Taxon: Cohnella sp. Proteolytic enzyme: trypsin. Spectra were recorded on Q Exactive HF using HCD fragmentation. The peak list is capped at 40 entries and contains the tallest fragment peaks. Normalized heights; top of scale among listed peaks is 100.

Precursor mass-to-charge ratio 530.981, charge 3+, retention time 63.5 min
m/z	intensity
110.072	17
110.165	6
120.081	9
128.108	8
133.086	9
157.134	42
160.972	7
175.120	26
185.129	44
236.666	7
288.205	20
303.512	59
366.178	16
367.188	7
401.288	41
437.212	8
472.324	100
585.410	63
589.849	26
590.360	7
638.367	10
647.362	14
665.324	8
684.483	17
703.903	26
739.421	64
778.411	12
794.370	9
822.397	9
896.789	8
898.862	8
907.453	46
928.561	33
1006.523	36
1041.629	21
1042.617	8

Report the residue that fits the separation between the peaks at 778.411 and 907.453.
Gap: 129.042 | Match: glutamate (E) | Residue mass: 129.043

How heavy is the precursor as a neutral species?
Neutral mass: 1589.921 Da; formula: (m/z − 1.00728) × 3.

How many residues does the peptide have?
It has 14 residues.

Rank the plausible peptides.
IALDHLDEVIALIR [firm, 99%]

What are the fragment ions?
110.072 = imm(H) | 157.134 = a2+ | 175.120 = y1+ | 185.129 = b2+ | 236.666 = y4++ | 288.205 = y2+ | 366.178 = int. LDH | 401.288 = y3+ | 437.212 = int. ALDH | 472.324 = y4+ | 585.410 = y5+ | 589.849 = y10++ | 647.362 = y11++ | 684.483 = y6+ | 703.903 = y12++ | 739.421 = y13++ | 778.411 = b7+ | 907.453 = b8+ | 1006.523 = b9+ | 1041.629 = y9+

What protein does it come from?
DNA gyrase subunit A (gyrA, A0A3D9KAU1, Cohnella phaseoli), residues 384 to 397; the same sequence is also encoded elsewhere (other genes: 1).

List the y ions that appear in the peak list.
y1, y2, y3, y4, y5, y6, y9, y10, y11, y12 and y13.